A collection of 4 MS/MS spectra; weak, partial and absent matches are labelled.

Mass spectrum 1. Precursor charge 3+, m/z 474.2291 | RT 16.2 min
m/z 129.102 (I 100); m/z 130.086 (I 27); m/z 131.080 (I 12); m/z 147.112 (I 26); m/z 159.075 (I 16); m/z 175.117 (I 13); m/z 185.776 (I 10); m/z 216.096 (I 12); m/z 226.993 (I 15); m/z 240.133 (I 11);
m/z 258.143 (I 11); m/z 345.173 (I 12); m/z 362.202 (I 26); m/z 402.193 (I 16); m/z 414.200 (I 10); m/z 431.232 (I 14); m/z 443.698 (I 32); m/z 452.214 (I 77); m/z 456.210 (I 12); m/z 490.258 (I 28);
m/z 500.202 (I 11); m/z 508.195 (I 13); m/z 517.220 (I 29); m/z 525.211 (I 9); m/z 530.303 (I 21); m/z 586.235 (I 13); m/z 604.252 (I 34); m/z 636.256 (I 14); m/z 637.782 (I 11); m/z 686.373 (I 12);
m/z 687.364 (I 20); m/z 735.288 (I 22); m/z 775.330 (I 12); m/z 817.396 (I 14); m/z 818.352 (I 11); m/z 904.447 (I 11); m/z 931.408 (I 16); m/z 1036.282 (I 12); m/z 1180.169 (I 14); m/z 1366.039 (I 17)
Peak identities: y1 +K (147.112), y3 +SQ (362.202), y4 +Q (490.258), y6 +T(-h2o)L (686.373), y8 +SM (904.447), b4 (402.193), b5 +D (517.220), b6 +S (604.252), b7 +M (735.288), b9 +T(-h2o)L (931.408), b12²⁺ +QSQ (637.782), y1-H2O (129.102), y1-NH3 (130.086), y2-NH3 (258.143), y3-NH3 (345.173), b5-NH3 (500.202), b6-H2O (586.235)
Likeliest peptide: KGTDDSMT(-h2o)LQSQK
Match probability: 0.85
Competing matches: anything else 0.15
PTMs: dehydration on T8 | Cleavages seen: 7 of 12

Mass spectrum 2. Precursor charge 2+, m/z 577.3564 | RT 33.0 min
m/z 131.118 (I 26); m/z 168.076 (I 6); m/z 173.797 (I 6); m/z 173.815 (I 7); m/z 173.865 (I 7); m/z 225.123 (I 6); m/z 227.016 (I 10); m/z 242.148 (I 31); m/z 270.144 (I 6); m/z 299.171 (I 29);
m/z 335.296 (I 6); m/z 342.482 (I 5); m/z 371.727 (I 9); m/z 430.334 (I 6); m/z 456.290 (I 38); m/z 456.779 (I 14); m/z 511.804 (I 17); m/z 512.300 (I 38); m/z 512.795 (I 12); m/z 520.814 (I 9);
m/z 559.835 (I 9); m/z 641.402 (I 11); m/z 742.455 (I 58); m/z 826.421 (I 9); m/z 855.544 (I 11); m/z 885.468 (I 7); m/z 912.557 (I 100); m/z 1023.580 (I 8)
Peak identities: y6 (742.455), y6²⁺ (371.727), y7 +L (855.544), y8 +G (912.557), y8²⁺ (456.779), b2 +QL (242.148), b3 +G (299.171), y3-NH3 (456.290), b2-NH3 (225.123), int(PTA) (270.144)
Likeliest peptide: QLGLPTALK(cam)R
Match probability: 0.35
Competing matches: anything else 0.65

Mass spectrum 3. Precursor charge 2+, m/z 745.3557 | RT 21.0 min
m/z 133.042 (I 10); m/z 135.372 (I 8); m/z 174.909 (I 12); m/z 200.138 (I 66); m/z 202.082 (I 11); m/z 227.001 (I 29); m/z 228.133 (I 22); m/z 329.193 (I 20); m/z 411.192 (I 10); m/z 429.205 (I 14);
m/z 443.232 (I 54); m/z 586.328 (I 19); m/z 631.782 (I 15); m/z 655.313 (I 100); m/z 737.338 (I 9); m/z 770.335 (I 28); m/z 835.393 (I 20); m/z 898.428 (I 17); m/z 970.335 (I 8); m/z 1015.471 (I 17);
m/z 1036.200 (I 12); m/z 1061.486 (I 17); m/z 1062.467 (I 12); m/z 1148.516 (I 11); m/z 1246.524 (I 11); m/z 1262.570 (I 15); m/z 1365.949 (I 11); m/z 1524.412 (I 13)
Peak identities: y3 +PGR (329.193), y4 +N (443.232), y6 +PD (655.313), y7 +D (770.335), y8 +K (898.428), y9 +Y (1061.486), y10 +S (1148.516), y11 +N (1262.570), y11²⁺ (631.782), b2 +(cam)-GL (228.133), b4 +NS (429.205), b7 +YKD (835.393), b4-H2O (411.192), a2 (200.138), int(NS) (202.082)
Likeliest peptide: (cam)-GLNSYKDPDNPGR
Match probability: 0.65
Competing matches: anything else 0.35

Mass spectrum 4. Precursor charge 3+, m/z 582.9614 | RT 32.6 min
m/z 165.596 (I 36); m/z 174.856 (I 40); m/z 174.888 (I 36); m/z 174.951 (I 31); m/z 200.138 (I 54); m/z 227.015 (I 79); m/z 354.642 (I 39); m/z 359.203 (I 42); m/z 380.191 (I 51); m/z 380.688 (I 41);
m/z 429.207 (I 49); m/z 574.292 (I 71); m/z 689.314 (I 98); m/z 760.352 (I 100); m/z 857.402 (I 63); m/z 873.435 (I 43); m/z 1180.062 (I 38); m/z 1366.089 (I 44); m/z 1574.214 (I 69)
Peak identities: y3 +PSR (359.203), y5 +SQ (574.292), y6 +N(deam) (689.314), y7 +A (760.352), y7²⁺ (380.688), y8 +P (857.402), y8²⁺ (429.207), b7-H2O²⁺ (380.191), b8-NH3 (873.435), a2 (200.138)
Likeliest peptide: QVLPHDSLPAN(deam)SQPSR
Match probability: 0.90
Competing matches: none in contention
PTMs: deamidation on N11 | Cleavages seen: 5 of 15

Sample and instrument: The sample was sourced from Homo sapiens. The protease used was trypsin. Spectra were acquired by HCD fragmentation; the instrument was Orbitrap Exploris 480.